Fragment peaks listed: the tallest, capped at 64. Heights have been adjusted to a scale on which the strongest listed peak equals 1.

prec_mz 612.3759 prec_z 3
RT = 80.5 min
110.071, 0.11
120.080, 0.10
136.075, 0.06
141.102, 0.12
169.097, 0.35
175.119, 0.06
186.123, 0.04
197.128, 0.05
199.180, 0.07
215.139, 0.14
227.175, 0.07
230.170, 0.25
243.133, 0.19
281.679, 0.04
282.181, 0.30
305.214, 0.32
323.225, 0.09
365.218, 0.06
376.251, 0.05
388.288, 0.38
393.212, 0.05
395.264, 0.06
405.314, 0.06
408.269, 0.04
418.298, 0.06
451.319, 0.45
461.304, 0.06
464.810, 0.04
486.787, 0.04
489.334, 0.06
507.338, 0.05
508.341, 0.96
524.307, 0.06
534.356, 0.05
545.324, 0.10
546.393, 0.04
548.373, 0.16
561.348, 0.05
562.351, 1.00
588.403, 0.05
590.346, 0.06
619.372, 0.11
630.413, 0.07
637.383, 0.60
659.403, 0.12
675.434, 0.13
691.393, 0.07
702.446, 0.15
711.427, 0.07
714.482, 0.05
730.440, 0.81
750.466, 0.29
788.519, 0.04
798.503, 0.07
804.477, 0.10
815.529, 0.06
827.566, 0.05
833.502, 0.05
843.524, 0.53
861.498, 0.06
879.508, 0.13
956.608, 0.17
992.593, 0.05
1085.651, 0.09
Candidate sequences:
- K(tmtpro)EPALLELEGK(tmtpro)	0.98
Modified residues: a TMTpro tag on K1 and a TMTpro tag on K11
Chemical formula: C71[13C]14H145N15[15N]4O24
Precursor mass error: -0.1 ppm
Cleavages seen: 9 of 10
Organism: Mus musculus
Observed mass: 1834.106 Da
Annotated peaks: b2 (562.351), y2 (508.341), b4 (730.440), y3 (637.383), b5 (843.524), y1 (451.319), int(PA) (169.097), whole tag (305.214), int(PAL) (282.181), y4 (750.466), int(LE) (243.133), b6 (956.608), a4 (702.446), int(LE-CO) (215.139), y5 (879.508), b3 (659.403), int(PA-CO) (141.102), y3-H2O (619.372), b2-NH3 (545.324), b7 (1085.651), int(LL) (227.175), int(LL-CO) (199.180), y5-H2O (861.498), a1 (405.314), a5 (815.529), int(PALLE) (524.307), int(PALL) (395.264), y6 (992.593), a2 (534.356), b2 2+ (281.679)

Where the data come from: Organism: Mus musculus. Recorded for this sample: material: chondrocytes; extract: total protein (unenriched); fraction: 12. The digest was prepared with trypsin. Analysis was carried out on Orbitrap Fusion Lumos.